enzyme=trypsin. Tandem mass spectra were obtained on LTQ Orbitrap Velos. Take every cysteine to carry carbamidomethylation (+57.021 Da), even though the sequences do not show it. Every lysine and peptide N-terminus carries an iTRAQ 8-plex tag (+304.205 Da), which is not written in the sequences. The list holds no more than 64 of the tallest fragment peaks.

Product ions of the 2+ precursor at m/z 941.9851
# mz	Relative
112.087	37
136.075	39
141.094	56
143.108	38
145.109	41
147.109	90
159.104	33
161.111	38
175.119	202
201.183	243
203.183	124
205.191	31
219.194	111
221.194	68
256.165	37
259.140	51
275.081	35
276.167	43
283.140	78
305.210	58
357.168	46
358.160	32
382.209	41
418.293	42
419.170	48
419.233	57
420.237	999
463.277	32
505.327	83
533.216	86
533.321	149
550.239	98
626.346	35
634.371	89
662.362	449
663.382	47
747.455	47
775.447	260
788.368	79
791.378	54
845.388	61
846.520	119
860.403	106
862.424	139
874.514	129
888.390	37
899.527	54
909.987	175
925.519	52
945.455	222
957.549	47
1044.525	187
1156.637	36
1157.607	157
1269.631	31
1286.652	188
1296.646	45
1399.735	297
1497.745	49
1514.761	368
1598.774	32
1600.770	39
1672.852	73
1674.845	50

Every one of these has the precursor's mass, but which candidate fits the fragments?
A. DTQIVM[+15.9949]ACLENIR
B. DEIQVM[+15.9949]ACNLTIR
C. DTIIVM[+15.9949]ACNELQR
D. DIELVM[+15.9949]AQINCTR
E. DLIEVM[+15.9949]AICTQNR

It's D: DIELVM[+15.9949]AQINCTR. Per candidate, the matched b and y ions number 2 for A, 3 for B, 5 for C, 10 for D and 7 for E.

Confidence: 99%
Ions assigned: 112.087 imm R-NH3, 175.119 y1, 259.140 y2-NH3, 275.081 int(NC), 276.167 y2, 305.210 intact tag, 419.170 y3-NH3, 420.237 b1, 505.327 a2, 533.216 y4-NH3, 533.321 b2, 550.239 y4, 634.371 a3, 662.362 b3, 747.455 a4, 775.447 b4, 791.378 y6, 845.388 y7-NH3, 846.520 a5, 862.424 y7, 874.514 b5, 909.987 precursor-CH4SO++, 945.455 y8-CH4SO, 957.549 b6-CH4SO, 1044.525 y9-CH4SO, 1157.607 y10-CH4SO, 1286.652 y11-CH4SO, 1399.735 y12-CH4SO